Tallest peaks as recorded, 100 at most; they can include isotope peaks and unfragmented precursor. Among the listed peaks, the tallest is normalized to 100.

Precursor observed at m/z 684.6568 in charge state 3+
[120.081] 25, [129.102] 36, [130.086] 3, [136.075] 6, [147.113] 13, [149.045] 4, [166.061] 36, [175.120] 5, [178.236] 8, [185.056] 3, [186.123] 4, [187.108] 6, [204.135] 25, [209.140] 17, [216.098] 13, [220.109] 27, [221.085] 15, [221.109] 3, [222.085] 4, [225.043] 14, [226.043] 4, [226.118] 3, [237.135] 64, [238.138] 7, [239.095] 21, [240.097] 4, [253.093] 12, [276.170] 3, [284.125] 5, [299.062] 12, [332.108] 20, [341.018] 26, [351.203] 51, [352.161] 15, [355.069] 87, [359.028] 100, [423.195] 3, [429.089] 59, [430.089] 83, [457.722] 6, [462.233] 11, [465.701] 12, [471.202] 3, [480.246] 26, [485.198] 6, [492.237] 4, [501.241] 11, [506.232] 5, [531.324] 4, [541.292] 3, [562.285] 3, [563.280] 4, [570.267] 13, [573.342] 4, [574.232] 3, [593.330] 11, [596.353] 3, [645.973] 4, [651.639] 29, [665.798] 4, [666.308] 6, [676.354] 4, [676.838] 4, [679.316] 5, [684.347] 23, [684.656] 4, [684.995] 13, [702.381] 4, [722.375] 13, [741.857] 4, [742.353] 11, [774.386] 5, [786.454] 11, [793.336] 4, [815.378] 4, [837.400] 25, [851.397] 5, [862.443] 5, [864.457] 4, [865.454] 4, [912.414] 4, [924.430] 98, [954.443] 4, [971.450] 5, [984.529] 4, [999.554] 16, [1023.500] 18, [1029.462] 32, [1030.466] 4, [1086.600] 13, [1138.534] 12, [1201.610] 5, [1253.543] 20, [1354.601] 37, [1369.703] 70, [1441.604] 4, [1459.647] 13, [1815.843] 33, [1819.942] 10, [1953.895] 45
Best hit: VHDAFKTDDVSDEIEFGK
Match confidence: confident
PTMs: none; Molecular formula: C90H134N22O33; Backbone bonds with an ion: 17 of 17; Species: Trichoplusia ni; Neutral mass: 2050.949 Da; Residues whose order the peaks leave open: none
Fragment assignments: 120.081: F immonium | 129.102: y1-H2O | 130.086: y1-NH3 | 147.113: y1 | 186.123: y2-H2O | 187.108: y2-NH3 | 204.135: y2 | 209.140: a2 | 237.135: b2 | 238.138: b2 M+1 | 332.108: int. TDD | 351.203: y3 | 352.161: b3 | 423.195: b4 | 457.722: b8²⁺ | 462.233: y4-H2O | 471.202: int. HDAF | 480.246: y4 | 506.232: b9-H2O²⁺ | 570.267: b5 | 593.330: y5 | 651.639: y17³⁺ | 665.798: b12²⁺ | 684.656: p³⁺ | 722.375: y6 | 741.857: y13²⁺ | 815.378: y14²⁺ | 837.400: y7 | 851.397: b15²⁺ | 924.430: y8 | 1023.500: y9 | 1029.462: b9 | 1030.466: b9 M+1 | 1138.534: y10 | 1253.543: y11 | 1354.601: y12 | 1441.604: b13-H2O | 1459.647: b13 | 1815.843: y16

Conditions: The study covers Spodoptera frugiperda and Trichoplusia ni. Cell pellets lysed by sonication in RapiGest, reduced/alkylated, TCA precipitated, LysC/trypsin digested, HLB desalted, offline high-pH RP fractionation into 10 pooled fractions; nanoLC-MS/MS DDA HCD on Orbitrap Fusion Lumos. Experimental condition: strain: High Five; material: cells; extract: tryptic peptides, high pH reversed-phase prefractionated; method: MaxQuant Andromeda peak list, HCD FTMS. Digested with trypsin. These are deconvoluted peaks, so an ion of higher charge, the precursor included, can appear at its 1+ m/z.